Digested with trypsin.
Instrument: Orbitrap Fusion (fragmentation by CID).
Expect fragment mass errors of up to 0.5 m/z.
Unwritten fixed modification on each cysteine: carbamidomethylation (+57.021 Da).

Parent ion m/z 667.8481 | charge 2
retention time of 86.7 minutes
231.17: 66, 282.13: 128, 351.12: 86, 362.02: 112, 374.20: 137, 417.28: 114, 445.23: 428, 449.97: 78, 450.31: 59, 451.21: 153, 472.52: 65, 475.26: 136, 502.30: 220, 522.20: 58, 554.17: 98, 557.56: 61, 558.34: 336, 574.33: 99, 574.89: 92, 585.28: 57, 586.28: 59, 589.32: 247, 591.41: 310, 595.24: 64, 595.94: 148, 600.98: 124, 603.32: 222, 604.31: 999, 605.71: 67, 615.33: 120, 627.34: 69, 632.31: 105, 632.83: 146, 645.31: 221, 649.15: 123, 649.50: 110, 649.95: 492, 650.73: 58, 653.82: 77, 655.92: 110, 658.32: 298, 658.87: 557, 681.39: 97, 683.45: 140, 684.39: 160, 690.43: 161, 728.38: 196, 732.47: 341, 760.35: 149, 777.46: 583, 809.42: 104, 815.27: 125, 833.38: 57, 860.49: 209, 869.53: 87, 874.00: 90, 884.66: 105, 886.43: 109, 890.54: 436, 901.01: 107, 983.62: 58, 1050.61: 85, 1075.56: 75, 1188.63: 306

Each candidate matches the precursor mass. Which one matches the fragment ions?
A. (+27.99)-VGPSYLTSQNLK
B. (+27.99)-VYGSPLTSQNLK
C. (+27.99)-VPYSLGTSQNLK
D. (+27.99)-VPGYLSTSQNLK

D; (+27.99)-VPGYLSTSQNLK.

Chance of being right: 0.90
Peak assignments: 374.20 [y3], 502.30 [y4], 589.32 [y5], 690.43 [y6], 777.46 [y7], 890.54 [y8], 604.31 [y11^2+], 282.13 [b3], 445.23 [b4], 558.34 [b5], 645.31 [b6], 833.38 [b8], 1075.56 [b10], 1188.63 [b11], 627.34 [b6-H2O], 728.38 [b7-H2O], 417.28 [a4], 658.87 [parent-H2O^2+]